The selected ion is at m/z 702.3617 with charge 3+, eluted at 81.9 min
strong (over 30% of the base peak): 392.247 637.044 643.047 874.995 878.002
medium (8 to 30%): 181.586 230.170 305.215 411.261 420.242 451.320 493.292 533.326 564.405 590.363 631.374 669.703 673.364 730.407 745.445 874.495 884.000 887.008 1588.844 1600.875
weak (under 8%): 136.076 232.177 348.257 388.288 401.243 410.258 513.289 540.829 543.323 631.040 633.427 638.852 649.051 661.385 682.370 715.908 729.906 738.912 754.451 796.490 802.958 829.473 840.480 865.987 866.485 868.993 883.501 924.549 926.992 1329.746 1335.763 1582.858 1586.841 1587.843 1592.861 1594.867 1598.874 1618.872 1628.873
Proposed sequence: [TMTpro]-DIQS[Phospho]VRGAYS[Phospho]IK[TMTpro] - very strong, 99%
Modified residues: a TMTpro tag on the N-terminus, phosphorylation on S4, phosphorylation on S10 and a TMTpro tag on K12
Calculated monoisotopic mass: 2104.0616 Da
Mass error: +0.8 ppm
Explained intensity: 27%
Protein: Chromatin assembly factor 1 subunit B, putative (PF3D7_1329300, Q8IE52)
Interpreted peaks:
immonium Y: 136.076
intact tag: 305.215
a1: 392.247
b1: 420.242
y1: 451.320
b6-H3PO4^2: 493.292
b2: 533.326
y7-H3PO4^2: 540.829
y2: 564.405
y8-H3PO4^2: 590.363
y3-H3PO4: 633.427
b9-H3PO4^2: 638.852
b3: 661.385
p-H3PO4^3: 669.703
b4-H3PO4: 730.407
y4-H3PO4: 796.490
b5-H3PO4: 829.473
y6-H3PO4: 924.549

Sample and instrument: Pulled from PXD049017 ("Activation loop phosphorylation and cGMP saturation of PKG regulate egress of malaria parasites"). Source organism: Plasmodium falciparum 3D7. Conditions of this sample: strain: 3D7; material: schizonts; treatment: compound 2 for 2 h then washout for 15 min; extract: phosphopeptides (SMOAC TiO2 and Fe-NTA), high pH reversed-phase fraction; tmt mix: PKG-GFP control, pkg T695A and pkg T695E lines (rapamycin treated), 3 biological x 2 technical replicates; fraction: 4. Proteins were cut into peptides with trypsin. Instrument: Orbitrap Eclipse (fragmentation by HCD).